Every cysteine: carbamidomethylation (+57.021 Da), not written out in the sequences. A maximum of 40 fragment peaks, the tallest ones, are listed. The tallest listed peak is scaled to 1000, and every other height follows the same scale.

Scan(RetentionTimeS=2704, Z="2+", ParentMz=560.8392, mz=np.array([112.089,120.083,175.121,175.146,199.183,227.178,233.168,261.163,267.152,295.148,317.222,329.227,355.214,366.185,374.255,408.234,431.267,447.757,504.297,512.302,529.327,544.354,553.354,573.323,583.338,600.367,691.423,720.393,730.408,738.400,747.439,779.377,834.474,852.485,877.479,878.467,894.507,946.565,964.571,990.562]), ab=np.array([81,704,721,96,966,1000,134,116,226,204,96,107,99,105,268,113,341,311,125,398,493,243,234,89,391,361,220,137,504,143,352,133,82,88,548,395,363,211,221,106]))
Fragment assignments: y1 +R = 175.121, y4 +PTR = 529.327, y5 +A = 600.367, y6 +F = 747.439, y7 +F = 894.507, y7(2+) = 447.757, y8(2+) +L = 504.297, b2 +LL = 227.178, b8 = 946.565, y4-NH3 = 512.302, y5-NH3 = 583.338, y6-NH3 = 730.408, y7-NH3 = 877.479, y8-NH3 = 990.562, a2 = 199.183, int(LF-CO) = 233.168, int(LF) = 261.163, int(FF-CO) = 267.152, int(FF) = 295.148, int(PTR) = 355.214, int(FFA) = 366.185, int(LFF) = 408.234, imm R-NH3 = 112.089, imm F = 120.083
Ranked matches:
* LLFFAPTRR (secure)
Modifications: none
Molecular formula: C54H85N15O11
Precursor mass error: +7.6 ppm
Matched intensity: 75%
Backbone bonds with an ion: 6 of 8
Protein match: Induced myeloid leukemia cell differentiation protein Mcl-1 (MCL1, Q07820)
Organism: Homo sapiens
Residues whose order the peaks leave open: P6-R8

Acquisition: Species sampled: Homo sapiens. For digestion, trypsin was used. The data were collected using HCD fragmentation.